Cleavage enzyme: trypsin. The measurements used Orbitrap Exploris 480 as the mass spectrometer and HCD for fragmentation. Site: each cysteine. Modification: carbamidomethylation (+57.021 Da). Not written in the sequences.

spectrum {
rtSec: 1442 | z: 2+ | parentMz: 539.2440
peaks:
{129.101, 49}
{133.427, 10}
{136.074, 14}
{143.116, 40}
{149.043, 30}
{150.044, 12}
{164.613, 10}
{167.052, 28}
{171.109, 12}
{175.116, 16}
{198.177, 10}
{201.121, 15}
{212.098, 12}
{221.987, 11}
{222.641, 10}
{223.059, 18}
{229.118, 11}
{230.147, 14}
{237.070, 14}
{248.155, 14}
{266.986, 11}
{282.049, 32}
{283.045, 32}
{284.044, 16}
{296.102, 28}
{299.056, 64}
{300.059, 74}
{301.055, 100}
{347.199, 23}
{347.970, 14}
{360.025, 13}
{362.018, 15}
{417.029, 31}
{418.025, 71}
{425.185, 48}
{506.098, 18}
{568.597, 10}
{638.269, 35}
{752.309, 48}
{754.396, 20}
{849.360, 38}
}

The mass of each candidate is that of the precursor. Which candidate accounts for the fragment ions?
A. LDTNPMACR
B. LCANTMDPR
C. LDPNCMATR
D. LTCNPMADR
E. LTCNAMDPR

Option: C; peptide: LDPNCMATR. Matched b and y ions stand at 4 for A, 1 for B, 7 for C, 1 for D and 1 for E.

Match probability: 99%
Fragment annotation:
y1: 175.12
a2: 201.12
b2: 229.12
y3: 347.20
y7^2: 425.19
y5: 638.27
y6: 752.31
y7: 849.36